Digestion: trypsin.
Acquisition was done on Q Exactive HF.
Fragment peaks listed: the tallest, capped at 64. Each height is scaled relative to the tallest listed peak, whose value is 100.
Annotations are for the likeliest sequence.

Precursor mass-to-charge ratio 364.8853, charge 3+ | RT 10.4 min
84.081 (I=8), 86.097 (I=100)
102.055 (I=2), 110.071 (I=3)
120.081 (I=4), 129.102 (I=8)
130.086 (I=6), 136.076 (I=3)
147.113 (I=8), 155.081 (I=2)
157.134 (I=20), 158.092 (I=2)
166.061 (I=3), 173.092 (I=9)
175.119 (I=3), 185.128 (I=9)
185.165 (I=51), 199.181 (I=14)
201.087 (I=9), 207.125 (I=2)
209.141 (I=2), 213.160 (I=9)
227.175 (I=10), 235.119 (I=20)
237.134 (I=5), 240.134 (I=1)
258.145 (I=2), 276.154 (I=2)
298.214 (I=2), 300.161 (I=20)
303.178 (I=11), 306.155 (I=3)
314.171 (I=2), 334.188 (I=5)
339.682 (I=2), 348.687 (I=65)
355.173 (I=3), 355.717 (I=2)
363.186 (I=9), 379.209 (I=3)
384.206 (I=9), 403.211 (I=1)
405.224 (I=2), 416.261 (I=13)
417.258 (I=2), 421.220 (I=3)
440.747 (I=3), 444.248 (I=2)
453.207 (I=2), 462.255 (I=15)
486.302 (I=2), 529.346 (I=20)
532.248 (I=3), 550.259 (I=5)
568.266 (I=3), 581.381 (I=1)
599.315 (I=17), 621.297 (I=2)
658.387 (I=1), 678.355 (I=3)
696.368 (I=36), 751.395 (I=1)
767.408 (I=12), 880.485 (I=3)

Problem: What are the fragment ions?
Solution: 147.113 = y1 +K; 276.154 = y2 +E; 363.186 = y3 +S; 462.255 = y4 +V; 599.315 = y5 +H; 300.161 = y5^2; 696.368 = y6 +P; 348.687 = y6^2; 767.408 = y7 +A; 384.206 = y7^2; 880.485 = y8 +L; 440.747 = y8^2; 213.160 = b2 +VI; 129.102 = y1-18; 130.086 = y1-17; 258.145 = y2-18; 173.092 = y3-18^2; 444.248 = y4-18; 678.355 = y6-18; 339.682 = y6-18^2; 185.165 = a2; 157.134 = int. LA-28; 185.128 = int. LA; 199.181 = int. IL-28; 207.125 = int. PH-28; 209.141 = int. HV-28; 227.175 = int. IL; 235.119 = int. PH; 237.134 = int. HV; 298.214 = int. ILA; 306.155 = int. APH; 334.188 = int. PHV; 405.224 = int. APHV; 421.220 = int. PHVS; 453.207 = int. HVSE; 550.259 = int. PHVSE; 84.081 = imm(K-17); 86.097 = imm(L/I); 102.055 = imm(E); 110.071 = imm(H)

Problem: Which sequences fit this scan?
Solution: VILAPHVSEK
Est. probability: 0.99

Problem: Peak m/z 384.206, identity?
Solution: m/z 384.206 = y7^2; the last 7 residues (APHVSEK), charge 2+.

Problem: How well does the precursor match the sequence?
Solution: theoretical_mz=364.8852; error=+0.2 ppm.